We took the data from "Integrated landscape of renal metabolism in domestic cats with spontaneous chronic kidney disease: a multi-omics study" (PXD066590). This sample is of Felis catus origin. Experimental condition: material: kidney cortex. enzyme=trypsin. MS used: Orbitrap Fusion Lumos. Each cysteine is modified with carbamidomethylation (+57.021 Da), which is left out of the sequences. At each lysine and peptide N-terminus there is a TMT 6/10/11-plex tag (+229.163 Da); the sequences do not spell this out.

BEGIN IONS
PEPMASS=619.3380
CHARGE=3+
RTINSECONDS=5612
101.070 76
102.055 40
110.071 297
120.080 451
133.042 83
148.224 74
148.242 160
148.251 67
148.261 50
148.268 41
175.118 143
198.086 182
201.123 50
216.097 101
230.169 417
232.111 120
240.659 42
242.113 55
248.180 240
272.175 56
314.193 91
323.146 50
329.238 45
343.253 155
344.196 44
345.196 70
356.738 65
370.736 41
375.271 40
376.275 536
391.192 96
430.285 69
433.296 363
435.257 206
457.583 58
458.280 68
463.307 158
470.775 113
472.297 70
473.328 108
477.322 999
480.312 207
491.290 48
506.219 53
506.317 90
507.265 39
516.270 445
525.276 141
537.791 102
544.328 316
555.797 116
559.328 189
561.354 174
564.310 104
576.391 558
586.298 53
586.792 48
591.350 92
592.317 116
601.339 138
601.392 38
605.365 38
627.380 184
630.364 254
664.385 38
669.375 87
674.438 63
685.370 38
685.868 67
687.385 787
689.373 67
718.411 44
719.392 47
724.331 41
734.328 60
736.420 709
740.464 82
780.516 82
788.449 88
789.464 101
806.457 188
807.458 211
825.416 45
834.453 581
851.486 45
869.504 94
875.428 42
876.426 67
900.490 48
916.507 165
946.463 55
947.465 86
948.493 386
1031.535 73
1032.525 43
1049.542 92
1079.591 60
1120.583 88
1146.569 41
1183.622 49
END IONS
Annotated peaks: 376.28 (y1+ +K) | 477.32 (y2+ +T) | 576.39 (y3+ +V) | 736.42 (y4+ +C) | 807.46 (y5+ +A) | 343.25 (b1+ +L) | 430.29 (b2+ +S) | 559.33 (b3+ +E) | 630.36 (b4+ +A) | 687.39 (b5+ +G) | 834.45 (b6+ +F) | 948.49 (b7+ +N) | 1049.54 (b8+ +T) | 1120.58 (b9+ +A) | 718.41 (y4-H2O+) | 719.39 (y4-NH3+) | 669.38 (b5-H2O+) | 1031.54 (b8-H2O+) | 1032.53 (b8-NH3+) | 806.46 (a6+) | 198.09 (int(NT-H2O)) | 201.12 (int(VT)) | 216.10 (int(NT)) | 102.06 (imm E) | 120.08 (imm F) | 133.04 (imm C(cam)) | 230.17 (whole tag)
Putative peptide: LSEAGFNTACVTK, probability 99%
PTMs: only the fixed ones; Share of listed intensity explained: 51%; Cleavages seen: 12 of 12; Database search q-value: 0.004; Measured neutral mass: 1854.992 Da; Specificity: one end was not made by the enzyme; Order taken from the database: none